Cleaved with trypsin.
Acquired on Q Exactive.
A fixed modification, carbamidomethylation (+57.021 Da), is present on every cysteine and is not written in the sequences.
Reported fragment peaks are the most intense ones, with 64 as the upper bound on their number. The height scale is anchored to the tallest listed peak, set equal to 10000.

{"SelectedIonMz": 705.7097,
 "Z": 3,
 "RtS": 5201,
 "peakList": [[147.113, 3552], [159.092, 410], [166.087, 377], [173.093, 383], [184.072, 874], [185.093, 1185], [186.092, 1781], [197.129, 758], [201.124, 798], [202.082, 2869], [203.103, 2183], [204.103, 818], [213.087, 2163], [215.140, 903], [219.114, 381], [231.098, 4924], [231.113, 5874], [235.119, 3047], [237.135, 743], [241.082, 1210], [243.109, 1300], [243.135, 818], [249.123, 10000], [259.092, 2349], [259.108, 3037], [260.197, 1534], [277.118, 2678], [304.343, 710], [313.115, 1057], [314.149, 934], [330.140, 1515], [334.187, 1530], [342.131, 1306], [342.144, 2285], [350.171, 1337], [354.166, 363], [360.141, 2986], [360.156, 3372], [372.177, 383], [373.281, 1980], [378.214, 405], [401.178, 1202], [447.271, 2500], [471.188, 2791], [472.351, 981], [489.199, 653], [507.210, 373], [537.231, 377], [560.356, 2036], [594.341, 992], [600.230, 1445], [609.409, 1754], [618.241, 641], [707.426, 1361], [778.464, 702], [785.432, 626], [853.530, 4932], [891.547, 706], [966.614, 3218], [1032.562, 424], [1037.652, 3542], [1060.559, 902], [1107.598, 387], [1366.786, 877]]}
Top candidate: EFTEELSNQALFPHVLIK
ID confidence: 0.99
Modified residues: none
Precursor mass error: +1.2 ppm
Bonds covered: 11 of 17
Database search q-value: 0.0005
Termini: one end was not made by the enzyme
Order taken from the database: E1-F2, T3-E4, E5-L6, S7-Q9, F12-P13
Assignments: [(249.123, "a_2"), (853.530, "y_7"), (231.098, "int TE"), (147.113, "y_1"), (1037.652, "y_9"), (360.156, "b_3-H2O"), (966.614, "y_8"), (235.119, "int PH"), (259.108, "b_2-H2O"), (360.141, "int TEE"), (202.082, "int SN"), (277.118, "b_2"), (447.271, "int PHVL"), (259.092, "int EE"), (203.103, "int TE-CO"), (213.087, "int TE-H2O"), (560.356, "int PHVLI"), (373.281, "y_3"), (609.409, "y_5"), (260.197, "y_2"), (334.187, "int PHV"), (330.140, "int SNQ"), (350.171, "a_3"), (342.131, "int TEE-H2O"), (243.109, "int NQ"), (241.082, "int EE-H2O"), (401.178, "int SNQA"), (472.351, "y_4"), (314.149, "int NQA"), (215.140, "int EL-CO"), (1366.786, "y_12"), (184.072, "int SN-H2O"), (243.135, "int EL"), (201.124, "int LS"), (237.135, "int HV"), (489.199, "b_4-H2O"), (618.241, "b_5-H2O"), (372.177, "int EEL"), (507.210, "b_4"), (354.166, "int EEL-H2O")]